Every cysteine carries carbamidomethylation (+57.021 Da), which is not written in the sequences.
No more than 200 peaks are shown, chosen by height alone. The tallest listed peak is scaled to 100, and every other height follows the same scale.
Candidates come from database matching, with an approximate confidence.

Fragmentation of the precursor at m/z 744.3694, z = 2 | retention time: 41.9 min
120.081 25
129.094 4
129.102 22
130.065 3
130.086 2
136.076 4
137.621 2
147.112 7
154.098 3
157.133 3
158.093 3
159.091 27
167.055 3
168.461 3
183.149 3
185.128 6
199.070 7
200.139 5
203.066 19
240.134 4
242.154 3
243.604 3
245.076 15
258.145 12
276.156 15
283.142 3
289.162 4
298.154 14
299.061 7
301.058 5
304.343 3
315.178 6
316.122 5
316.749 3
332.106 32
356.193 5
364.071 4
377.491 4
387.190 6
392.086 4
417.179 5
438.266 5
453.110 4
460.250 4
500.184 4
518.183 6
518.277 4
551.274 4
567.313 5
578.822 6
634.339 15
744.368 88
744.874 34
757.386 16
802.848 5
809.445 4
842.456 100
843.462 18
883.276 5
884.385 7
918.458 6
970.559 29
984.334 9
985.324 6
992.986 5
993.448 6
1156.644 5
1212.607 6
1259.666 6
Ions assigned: [(147.112, "y1+"), (276.156, "y2+"), (518.277, "y4+"), (842.456, "y7+"), (970.559, "y8+"), (1156.644, "y9+"), (578.822, "y9++"), (203.066, "b2+"), (332.106, "b3+"), (518.183, "b4+"), (1212.607, "b10+"), (129.102, "y1-H2O+"), (130.086, "y1-NH3+"), (258.145, "y2-H2O+"), (387.190, "y3-H2O+"), (634.339, "y10-H2O++"), (500.184, "b4-H2O+"), (744.368, "precursor++"), (245.076, "DQ[Deamidated] internal"), (567.313, "PLNLE internal"), (159.091, "immonium W"), (744.874, "precursor++ M+1"), (843.462, "y7+ M+1")]
Leading candidate: SDQ[Deamidated]WKPLNLEEK, 99%
Modifications: deamidation on Q3
Chemical formula: C66H102N16O23
Calculated mass: 1486.7304 Da
Precursor error: -4.1 ppm
Source protein: Eukaryotic translation initiation factor 4 gamma 1 (EIF4G1, Q04637)
Residues: 598-609
Species: Homo sapiens

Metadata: The analysed material came from Homo sapiens. enzyme=trypsin. Acquired with HCD fragmentation.